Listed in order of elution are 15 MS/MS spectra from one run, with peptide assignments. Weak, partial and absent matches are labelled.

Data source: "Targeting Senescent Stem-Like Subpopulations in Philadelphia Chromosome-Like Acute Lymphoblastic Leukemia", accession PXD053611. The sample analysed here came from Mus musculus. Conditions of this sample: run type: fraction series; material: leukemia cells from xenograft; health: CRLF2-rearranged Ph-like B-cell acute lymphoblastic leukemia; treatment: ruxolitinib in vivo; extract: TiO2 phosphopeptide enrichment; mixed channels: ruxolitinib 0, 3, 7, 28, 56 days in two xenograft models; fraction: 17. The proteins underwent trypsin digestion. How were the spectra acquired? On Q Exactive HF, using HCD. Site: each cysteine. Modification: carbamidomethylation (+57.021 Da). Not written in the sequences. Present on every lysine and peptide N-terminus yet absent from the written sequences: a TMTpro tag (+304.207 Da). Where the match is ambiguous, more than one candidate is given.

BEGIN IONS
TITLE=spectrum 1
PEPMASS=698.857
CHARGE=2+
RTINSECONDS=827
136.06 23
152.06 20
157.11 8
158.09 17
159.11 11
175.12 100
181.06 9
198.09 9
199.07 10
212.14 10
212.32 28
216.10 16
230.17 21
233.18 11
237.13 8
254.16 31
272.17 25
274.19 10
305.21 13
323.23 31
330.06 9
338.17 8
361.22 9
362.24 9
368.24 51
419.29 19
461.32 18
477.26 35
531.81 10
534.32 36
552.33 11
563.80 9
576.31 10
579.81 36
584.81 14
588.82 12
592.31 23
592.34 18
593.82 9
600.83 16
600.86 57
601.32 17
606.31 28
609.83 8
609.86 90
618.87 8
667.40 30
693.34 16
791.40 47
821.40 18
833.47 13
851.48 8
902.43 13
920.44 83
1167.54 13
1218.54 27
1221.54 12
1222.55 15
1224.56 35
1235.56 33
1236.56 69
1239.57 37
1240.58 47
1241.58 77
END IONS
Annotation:
mz,ion
175.12,y_1
274.19,y_2
361.22,y_3
576.31,y_5
791.40,y_7
920.44,y_8
362.24,b_1
477.26,b_2
606.31,b_3
693.34,b_4
821.40,b_5
157.11,y_1-H2O
158.09,y_1-NH3
902.43,y_8-H2O
305.21,tag ion
Candidate sequences:
#1 GDESQSQSVR (99%)
Monoisotopic mass: 1395.6915 Da
Bond coverage: 8 of 9
Residues the ladder does not order: S6-Q7

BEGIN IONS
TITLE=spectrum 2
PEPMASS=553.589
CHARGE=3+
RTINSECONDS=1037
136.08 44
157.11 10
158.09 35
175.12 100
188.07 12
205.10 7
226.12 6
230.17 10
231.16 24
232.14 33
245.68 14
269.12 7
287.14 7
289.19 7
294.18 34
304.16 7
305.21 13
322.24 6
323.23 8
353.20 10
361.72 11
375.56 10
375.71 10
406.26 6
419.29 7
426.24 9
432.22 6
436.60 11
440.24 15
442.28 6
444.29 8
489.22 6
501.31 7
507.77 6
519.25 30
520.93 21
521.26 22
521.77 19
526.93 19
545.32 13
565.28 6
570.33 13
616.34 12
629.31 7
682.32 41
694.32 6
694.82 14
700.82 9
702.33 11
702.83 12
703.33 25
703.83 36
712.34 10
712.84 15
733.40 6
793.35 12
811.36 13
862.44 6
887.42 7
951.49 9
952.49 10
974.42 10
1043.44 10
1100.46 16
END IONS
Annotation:
mz,ion
175.12,y_1
304.16,y_2
432.22,y_3
519.25,y_4
682.32,y_5
811.36,y_6
974.42,y_7
231.16,b_1^2
489.22,b_5^2
157.11,y_1-H2O
158.09,y_1-NH3
287.14,y_2-NH3
793.35,y_6-H2O
1043.44,y_8-H3PO4
1100.46,y_9-H3PO4
501.31,b_2-NH3
294.18,b_3-H3PO4^2
375.71,b_4-H3PO4^2
440.24,b_5-H3PO4^2
565.28,b_7-H3PO4^2
629.31,b_8-H3PO4^2
520.93,precursor-H3PO4^3
136.08,Y immonium
305.21,tag ion
521.26,precursor-H3PO4^3 M+1
Candidate sequences:
#1 RGS(ph)YEYSQER (99%)
Monoisotopic mass: 1657.7422 Da
Bond coverage: 8 of 9
Residues the ladder does not order: G2-S3

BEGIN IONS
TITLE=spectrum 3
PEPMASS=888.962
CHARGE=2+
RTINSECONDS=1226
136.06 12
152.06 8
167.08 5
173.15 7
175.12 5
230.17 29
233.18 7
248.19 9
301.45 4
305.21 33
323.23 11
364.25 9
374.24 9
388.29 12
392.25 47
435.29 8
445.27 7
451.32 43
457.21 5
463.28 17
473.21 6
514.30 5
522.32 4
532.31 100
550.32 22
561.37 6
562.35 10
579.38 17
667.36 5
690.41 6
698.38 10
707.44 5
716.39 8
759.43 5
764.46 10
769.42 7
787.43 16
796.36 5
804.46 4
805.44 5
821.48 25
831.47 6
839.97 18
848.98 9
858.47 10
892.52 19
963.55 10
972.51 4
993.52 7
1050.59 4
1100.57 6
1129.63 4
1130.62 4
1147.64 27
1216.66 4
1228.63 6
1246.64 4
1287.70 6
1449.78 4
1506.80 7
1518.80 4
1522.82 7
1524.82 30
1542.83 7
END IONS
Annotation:
mz,ion
451.32,y_1
579.38,y_2
707.44,y_3
764.46,y_4
821.48,y_5
892.52,y_6
963.55,y_7
1050.59,y_8
1147.64,y_9
392.25,b_1
463.28,b_2
561.37,y_2-H2O
562.35,y_2-NH3
690.41,y_3-NH3
804.46,y_5-NH3
1129.63,y_9-H2O
1130.62,y_9-NH3
1216.66,y_10-H3PO4
1287.70,y_11-H3PO4
445.27,b_2-H2O
532.31,b_3-H3PO4
716.39,b_5-H3PO4
796.36,b_5-H2O
787.43,b_6-H3PO4
858.47,b_7-H3PO4
972.51,b_9-H3PO4
1100.57,b_10-H3PO4
1228.63,b_11-H3PO4
364.25,a_1
435.29,a_2
839.97,precursor-H3PO4^2
305.21,tag ion
Candidate sequences:
#1 SAS(ph)PSAAGGQQK (98%)
Monoisotopic mass: 1775.9064 Da
Bond coverage: 11 of 11
Residues the ladder does not order: none

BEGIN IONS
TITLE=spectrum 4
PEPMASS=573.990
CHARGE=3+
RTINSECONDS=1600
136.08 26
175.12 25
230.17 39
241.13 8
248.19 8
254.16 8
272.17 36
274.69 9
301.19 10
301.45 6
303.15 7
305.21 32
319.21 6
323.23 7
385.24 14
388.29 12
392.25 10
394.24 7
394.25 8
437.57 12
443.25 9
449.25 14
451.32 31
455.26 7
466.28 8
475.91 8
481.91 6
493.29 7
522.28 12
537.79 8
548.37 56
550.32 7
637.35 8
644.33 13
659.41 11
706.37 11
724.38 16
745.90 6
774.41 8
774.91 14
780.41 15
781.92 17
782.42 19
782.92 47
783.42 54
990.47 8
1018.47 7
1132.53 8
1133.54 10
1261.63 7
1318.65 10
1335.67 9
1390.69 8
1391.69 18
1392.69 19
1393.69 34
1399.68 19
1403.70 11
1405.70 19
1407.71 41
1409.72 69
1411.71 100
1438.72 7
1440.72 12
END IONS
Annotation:
mz,ion
451.32,y_1
548.37,y_2
274.69,y_2^2
392.25,b_1
493.29,b_2
550.32,b_3
637.35,b_4
724.38,b_5
522.28,b_7^2
659.41,y_3-H2O
706.37,b_5-H2O
136.08,Y immonium
305.21,tag ion
Candidate sequences:
#1 STGSSYREPK (99%)
Monoisotopic mass: 1718.9448 Da
Bond coverage: 8 of 9
Residues the ladder does not order: Y6-R7

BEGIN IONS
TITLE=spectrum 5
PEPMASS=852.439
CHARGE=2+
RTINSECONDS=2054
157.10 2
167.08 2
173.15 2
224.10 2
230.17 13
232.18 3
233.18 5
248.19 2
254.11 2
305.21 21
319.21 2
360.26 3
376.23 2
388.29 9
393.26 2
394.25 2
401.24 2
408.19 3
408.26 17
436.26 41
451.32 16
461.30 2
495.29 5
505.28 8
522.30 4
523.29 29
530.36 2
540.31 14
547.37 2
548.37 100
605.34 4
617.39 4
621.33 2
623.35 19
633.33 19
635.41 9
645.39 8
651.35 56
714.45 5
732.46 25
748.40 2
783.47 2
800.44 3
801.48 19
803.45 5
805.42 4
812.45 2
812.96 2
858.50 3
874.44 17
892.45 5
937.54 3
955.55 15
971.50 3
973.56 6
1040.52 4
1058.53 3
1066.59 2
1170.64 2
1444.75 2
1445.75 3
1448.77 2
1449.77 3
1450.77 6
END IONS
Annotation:
mz,ion
451.32,y_1
548.37,y_2
635.41,y_3
732.46,y_4
436.26,b_1
523.29,b_2
651.35,b_3
748.40,b_4
805.42,b_5
530.36,y_2-H2O
617.39,y_3-H2O
714.45,y_4-H2O
801.48,y_5-H3PO4
401.24,y_5-H3PO4^2
858.50,y_6-H3PO4
955.55,y_7-H3PO4
1170.64,y_9-H3PO4
505.28,b_2-H2O
633.33,b_3-H2O
874.44,b_6-H3PO4
971.50,b_7-H3PO4
1058.53,b_8-H3PO4
408.26,a_1
495.29,a_2
623.35,a_3
803.45,precursor-H3PO4^2
305.21,tag ion
Candidate sequences:
#1 MSQPGS(ph)PSPK (95%)
Monoisotopic mass: 1702.8611 Da
Bond coverage: 9 of 9
Residues the ladder does not order: none

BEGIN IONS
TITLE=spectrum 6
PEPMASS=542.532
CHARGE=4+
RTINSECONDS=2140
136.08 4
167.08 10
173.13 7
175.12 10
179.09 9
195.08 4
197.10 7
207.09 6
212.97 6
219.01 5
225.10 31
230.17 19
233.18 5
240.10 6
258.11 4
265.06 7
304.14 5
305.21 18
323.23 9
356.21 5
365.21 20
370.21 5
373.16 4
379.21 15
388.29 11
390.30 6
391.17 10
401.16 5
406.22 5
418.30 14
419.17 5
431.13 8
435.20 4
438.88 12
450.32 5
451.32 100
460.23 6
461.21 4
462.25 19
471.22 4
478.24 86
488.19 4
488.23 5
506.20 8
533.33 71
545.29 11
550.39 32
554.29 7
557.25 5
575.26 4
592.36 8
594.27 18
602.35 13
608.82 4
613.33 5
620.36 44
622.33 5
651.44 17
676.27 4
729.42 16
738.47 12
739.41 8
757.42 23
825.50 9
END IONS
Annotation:
mz,ion
451.32,y_1
550.39,y_2
651.44,y_3
738.47,y_4
825.50,y_5
418.30,b_1
533.33,b_2
620.36,b_3
757.42,b_4
379.21,b_4^2
602.35,b_3-H2O
739.41,b_4-H2O
370.21,b_4-H2O^2
462.25,b_6-H3PO4^2
554.29,b_8-H3PO4^2
594.27,b_8-H2O^2
390.30,a_1
592.36,a_3
729.42,a_4
197.10,int SH-CO
207.09,int SH-H2O
225.10,int SH
265.06,int PS(ph)
305.21,tag ion
Candidate sequences:
#1 IDSHPS(ph)PSHSSTVK (98%)
Monoisotopic mass: 2166.0967 Da
Bond coverage: 9 of 13
Residues the ladder does not order: P5-H9

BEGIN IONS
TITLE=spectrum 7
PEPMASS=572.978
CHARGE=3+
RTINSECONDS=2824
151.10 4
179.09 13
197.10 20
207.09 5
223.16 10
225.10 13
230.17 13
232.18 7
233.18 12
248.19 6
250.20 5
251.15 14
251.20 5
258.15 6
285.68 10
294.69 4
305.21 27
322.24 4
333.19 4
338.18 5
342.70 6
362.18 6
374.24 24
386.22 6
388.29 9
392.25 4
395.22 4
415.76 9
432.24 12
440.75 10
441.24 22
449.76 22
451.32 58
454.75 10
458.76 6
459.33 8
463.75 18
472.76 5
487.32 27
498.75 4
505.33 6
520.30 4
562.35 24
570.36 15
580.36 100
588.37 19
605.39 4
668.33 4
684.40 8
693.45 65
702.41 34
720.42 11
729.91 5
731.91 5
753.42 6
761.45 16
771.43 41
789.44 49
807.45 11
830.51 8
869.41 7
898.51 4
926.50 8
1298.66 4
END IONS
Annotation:
mz,ion
451.32,y_1
580.36,y_2
693.45,y_3
830.51,y_4
415.76,y_4^2
392.25,b_1
505.33,b_2
562.35,y_2-H2O
487.32,b_2-H2O
588.37,b_3-H3PO4
668.33,b_3-H2O
702.41,b_4-H3PO4
789.44,b_5-H3PO4
869.41,b_5-H2O
926.50,b_6-H3PO4
463.75,b_6-H3PO4^2
520.30,b_7-H3PO4^2
197.10,int SH-CO
207.09,int SH-H2O
223.16,int HL-CO
225.10,int SH
251.15,int HL
338.18,int SHL
305.21,tag ion
Candidate sequences:
#1 SLT(ph)NSHLEK (75%)
#2 S(ph)LTNSHLEK (20%)
The doubt is over which residue is modified.

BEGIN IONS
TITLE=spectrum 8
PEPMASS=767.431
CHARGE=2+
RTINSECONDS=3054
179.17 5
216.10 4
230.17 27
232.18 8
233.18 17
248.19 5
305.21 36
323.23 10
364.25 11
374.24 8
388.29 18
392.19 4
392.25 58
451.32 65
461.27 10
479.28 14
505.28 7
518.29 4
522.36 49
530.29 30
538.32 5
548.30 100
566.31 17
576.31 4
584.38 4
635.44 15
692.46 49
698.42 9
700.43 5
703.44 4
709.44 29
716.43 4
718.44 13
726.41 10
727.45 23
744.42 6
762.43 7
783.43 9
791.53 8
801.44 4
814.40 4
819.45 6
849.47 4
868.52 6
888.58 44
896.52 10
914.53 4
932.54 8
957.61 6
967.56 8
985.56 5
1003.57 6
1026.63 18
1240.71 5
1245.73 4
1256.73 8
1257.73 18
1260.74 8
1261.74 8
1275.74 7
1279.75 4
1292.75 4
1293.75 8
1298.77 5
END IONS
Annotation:
mz,ion
451.32,y_1
522.36,y_2
635.44,y_3
692.46,y_4
791.53,y_5
888.58,y_6
392.25,b_1
479.28,b_2
957.61,y_7-H3PO4
461.27,b_2-H2O
548.30,b_3-H3PO4
744.42,b_5-H3PO4
801.44,b_6-H3PO4
914.53,b_7-H3PO4
985.56,b_8-H3PO4
364.25,a_1
718.44,precursor-H3PO4^2
305.21,tag ion
Candidate sequences:
#1 SSS(ph)PVGLAK (99%)
Monoisotopic mass: 1532.8461 Da
Bond coverage: 8 of 8
Residues the ladder does not order: none

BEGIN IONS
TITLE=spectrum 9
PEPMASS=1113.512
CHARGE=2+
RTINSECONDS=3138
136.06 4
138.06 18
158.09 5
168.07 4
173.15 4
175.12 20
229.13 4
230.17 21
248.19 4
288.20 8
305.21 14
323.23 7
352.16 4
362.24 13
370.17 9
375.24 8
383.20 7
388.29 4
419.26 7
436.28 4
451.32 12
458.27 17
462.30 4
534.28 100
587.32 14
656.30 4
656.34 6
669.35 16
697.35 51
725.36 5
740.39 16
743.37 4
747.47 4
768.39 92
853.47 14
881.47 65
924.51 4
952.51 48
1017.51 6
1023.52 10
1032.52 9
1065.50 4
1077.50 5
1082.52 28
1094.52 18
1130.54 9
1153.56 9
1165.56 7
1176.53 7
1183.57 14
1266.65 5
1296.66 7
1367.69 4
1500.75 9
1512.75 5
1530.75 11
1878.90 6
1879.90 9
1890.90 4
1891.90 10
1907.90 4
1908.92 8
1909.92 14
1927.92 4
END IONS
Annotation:
mz,ion
175.12,y_1
288.20,y_2
375.24,y_3
362.24,b_1
419.26,b_2
534.28,b_3
697.35,b_4
768.39,b_5
881.47,b_6
952.51,b_7
158.09,y_1-NH3
458.27,y_4-CH4SO
587.32,y_5-CH4SO
1176.53,y_11-H3PO4
669.35,a_4
740.39,a_5
853.47,a_6
924.51,a_7
305.21,tag ion
Candidate sequences:
#1 GGDYALAPGS(ph)QSSEM(ox)SLR (35%)
#2 GGDYALAPGSQSS(ph)EM(ox)SLR (30%)
#3 GGDYALAPGSQS(ph)SEM(ox)SLR (25%)
The doubt is over which residue is modified.

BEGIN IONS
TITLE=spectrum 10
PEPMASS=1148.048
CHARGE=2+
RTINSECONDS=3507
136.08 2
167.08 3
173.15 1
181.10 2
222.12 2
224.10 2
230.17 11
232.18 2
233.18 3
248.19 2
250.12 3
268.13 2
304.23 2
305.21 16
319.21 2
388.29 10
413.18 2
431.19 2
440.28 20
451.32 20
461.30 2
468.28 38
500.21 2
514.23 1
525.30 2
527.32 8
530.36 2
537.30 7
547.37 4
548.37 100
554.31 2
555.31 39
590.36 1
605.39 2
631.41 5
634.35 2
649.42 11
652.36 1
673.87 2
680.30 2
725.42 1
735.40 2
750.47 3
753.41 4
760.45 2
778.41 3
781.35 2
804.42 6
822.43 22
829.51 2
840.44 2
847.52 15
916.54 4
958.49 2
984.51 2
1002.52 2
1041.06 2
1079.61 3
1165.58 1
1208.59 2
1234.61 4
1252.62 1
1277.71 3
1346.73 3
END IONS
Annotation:
mz,ion
451.32,y_1
548.37,y_2
649.42,y_3
750.47,y_4
847.52,y_5
468.28,b_1
555.31,b_2
652.36,b_3
753.41,b_4
530.36,y_2-H2O
631.41,y_3-H2O
829.51,y_5-H2O
916.54,y_6-H3PO4
1079.61,y_7-H3PO4
1277.71,y_9-H3PO4
537.30,b_2-H2O
634.35,b_3-H2O
735.40,b_4-H2O
822.43,b_5-H3PO4
440.28,a_1
527.32,a_2
725.42,a_4
136.08,Y immonium
305.21,tag ion
Candidate sequences:
#1 YSPTS(ph)PTYS(ph)PTTPK (95%)
Monoisotopic mass: 2294.0770 Da
Bond coverage: 9 of 13
Residues the ladder does not order: S5-S9

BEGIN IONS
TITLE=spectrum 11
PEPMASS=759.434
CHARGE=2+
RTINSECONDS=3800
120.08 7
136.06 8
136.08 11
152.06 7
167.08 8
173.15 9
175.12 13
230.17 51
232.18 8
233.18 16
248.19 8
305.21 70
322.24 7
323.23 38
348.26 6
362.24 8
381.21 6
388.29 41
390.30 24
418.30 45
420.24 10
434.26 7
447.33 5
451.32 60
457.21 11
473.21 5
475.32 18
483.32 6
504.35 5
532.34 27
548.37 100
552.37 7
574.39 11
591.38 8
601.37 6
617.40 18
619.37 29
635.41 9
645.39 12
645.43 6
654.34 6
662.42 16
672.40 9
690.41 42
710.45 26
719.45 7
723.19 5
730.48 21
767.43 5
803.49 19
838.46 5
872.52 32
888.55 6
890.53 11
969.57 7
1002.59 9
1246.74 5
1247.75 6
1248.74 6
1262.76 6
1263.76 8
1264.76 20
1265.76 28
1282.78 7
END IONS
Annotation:
mz,ion
451.32,y_1
548.37,y_2
418.30,b_1
532.34,b_2
619.37,b_3
690.41,b_4
803.49,b_5
617.40,y_3-H3PO4
730.48,y_4-H3PO4
888.55,y_6-H3PO4
1002.59,y_7-H3PO4
601.37,b_3-H2O
672.40,b_4-H2O
872.52,b_6-H3PO4
969.57,b_7-H3PO4
390.30,a_1
504.35,a_2
591.38,a_3
662.42,a_4
710.45,precursor-H3PO4^2
305.21,tag ion
Candidate sequences:
#1 LNSALS(ph)PK (99%)
Monoisotopic mass: 1516.8511 Da
Bond coverage: 7 of 7
Residues the ladder does not order: none

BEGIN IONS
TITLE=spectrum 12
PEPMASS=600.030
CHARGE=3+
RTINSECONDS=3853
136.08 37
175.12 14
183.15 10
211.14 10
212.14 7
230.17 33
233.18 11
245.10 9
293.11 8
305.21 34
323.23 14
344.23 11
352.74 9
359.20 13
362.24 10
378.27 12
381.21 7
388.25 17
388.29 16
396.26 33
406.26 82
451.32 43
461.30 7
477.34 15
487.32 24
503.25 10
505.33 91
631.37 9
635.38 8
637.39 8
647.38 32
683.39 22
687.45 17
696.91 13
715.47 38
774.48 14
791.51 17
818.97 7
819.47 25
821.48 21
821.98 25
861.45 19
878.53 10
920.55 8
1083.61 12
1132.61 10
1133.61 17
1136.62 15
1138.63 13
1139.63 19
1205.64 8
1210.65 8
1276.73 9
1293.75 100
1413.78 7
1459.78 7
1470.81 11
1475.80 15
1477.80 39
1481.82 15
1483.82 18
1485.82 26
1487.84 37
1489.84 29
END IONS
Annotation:
mz,ion
451.32,y_1
352.74,y_3^2
791.51,y_4
396.26,y_4^2
920.55,y_5
1083.61,y_6
1293.75,y_8
647.38,y_8^2
696.91,y_9^2
406.26,b_1
505.33,b_2
715.47,b_4
878.53,b_5
687.45,y_3-NH3
344.23,y_3-NH3^2
774.48,y_4-NH3
1276.73,y_8-NH3
487.32,b_2-H2O
378.27,a_1
477.34,a_2
183.15,int PL-CO
211.14,int PL
293.11,int YE
503.25,int PLYE
136.08,Y immonium
305.21,tag ion
Candidate sequences:
#1 TVPLYESPRK (99%)
Monoisotopic mass: 1797.0646 Da
Bond coverage: 7 of 9
Residues the ladder does not order: P3-L4, P8-R9

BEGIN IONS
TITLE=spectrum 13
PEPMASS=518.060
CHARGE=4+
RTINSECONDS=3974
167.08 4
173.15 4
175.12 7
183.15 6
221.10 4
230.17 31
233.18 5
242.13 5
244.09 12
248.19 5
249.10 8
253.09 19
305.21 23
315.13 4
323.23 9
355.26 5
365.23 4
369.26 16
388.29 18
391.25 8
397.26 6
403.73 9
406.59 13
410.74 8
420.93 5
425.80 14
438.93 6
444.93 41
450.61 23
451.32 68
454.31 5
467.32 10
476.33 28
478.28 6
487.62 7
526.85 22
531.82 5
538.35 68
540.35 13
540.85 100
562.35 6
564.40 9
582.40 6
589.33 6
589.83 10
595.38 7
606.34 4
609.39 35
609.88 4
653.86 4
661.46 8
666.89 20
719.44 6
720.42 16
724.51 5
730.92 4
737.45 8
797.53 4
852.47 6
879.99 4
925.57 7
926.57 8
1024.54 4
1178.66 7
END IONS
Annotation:
mz,ion
451.32,y_1
538.35,y_2
609.39,y_3
737.45,y_4
852.47,y_5
369.26,b_1^2
425.80,b_2^2
476.33,b_3^2
540.85,b_4^2
406.59,b_5^3
666.89,b_6^2
444.93,b_6^3
730.92,b_7^2
487.62,b_7^3
719.44,y_4-H2O
720.42,y_4-NH3
467.32,b_3-H2O^2
244.09,int DQ
253.09,int HD
315.13,int DQA
305.21,tag ion
Candidate sequences:
#1 KLTEHDQASK (99%)
Monoisotopic mass: 2068.2098 Da
Bond coverage: 9 of 9
Residues the ladder does not order: none

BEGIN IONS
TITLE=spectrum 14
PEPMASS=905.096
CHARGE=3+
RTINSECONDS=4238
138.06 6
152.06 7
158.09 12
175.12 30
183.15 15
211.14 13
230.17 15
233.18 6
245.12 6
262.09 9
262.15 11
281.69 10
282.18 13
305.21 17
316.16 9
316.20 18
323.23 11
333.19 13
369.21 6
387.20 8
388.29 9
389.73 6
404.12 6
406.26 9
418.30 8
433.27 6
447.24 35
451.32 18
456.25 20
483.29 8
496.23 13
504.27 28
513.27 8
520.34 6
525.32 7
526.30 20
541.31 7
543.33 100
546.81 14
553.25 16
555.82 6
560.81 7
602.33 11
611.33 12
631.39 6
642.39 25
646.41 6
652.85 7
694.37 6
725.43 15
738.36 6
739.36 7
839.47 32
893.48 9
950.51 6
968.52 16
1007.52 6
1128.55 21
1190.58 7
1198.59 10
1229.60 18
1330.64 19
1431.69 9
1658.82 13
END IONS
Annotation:
mz,ion
175.12,y_1
262.15,y_2
333.19,y_3
543.33,y_5
642.39,y_6
406.26,b_1
281.69,b_2^2
496.23,b_5^2
553.25,b_6^2
158.09,y_1-NH3
245.12,y_2-NH3
316.16,y_3-NH3
525.32,y_5-H2O
526.30,y_5-NH3
725.43,y_7-CH4SO
839.47,y_8-CH4SO
968.52,y_9-CH4SO
1128.55,y_10-CH4SO
1229.60,y_11-CH4SO
1330.64,y_12-CH4SO
1431.69,y_13-CH4SO
1658.82,y_15-CH4SO
631.39,b_3-H3PO4
316.20,b_3-H3PO4^2
389.73,b_4-H3PO4^2
893.48,b_5-H3PO4
447.24,b_5-H3PO4^2
1007.52,b_6-H3PO4
504.27,b_6-H3PO4^2
560.81,b_7-H3PO4^2
611.33,b_8-H3PO4^2
183.15,int PL-CO
211.14,int PL
262.09,int TC
282.18,int PLA
369.21,int PLAS
404.12,int CEN
305.21,tag ion
Candidate sequences:
#1 TRS(ph)FDNLTTTCENM(ox)VPLASR (99%)
Monoisotopic mass: 2712.2573 Da
Bond coverage: 9 of 19
Residues the ladder does not order: S3-D5, L7-M14, P16-L17

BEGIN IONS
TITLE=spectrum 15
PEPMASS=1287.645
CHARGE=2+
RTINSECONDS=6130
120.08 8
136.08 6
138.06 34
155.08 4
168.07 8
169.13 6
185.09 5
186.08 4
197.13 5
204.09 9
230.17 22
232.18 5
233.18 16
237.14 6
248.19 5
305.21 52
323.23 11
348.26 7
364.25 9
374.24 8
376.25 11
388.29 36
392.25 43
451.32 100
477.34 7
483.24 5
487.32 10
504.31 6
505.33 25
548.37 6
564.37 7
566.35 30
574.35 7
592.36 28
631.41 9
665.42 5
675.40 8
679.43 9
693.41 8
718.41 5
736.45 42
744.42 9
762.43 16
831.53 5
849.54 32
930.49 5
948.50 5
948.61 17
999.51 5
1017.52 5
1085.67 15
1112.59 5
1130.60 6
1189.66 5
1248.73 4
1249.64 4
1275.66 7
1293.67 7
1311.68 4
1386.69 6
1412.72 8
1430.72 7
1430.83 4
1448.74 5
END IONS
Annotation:
mz,ion
451.32,y_1
566.35,y_2
679.43,y_3
736.45,y_4
849.54,y_5
948.61,y_6
1085.67,y_7
1248.73,y_8
392.25,b_1
505.33,b_2
592.36,b_3
693.41,b_4
831.53,y_5-H2O
1430.83,y_10-H3PO4
487.32,b_2-H2O
574.35,b_3-H2O
675.40,b_4-H2O
762.43,b_5-H3PO4
948.50,b_7-H3PO4
364.25,a_1
477.34,a_2
564.37,a_3
665.42,a_4
237.14,int HV
136.08,Y immonium
305.21,tag ion
Candidate sequences:
#1 SLSTS(ph)GES(ph)LYHVLGLDK (95%)
Monoisotopic mass: 2573.2676 Da
Bond coverage: 12 of 16
Residues the ladder does not order: S5-L9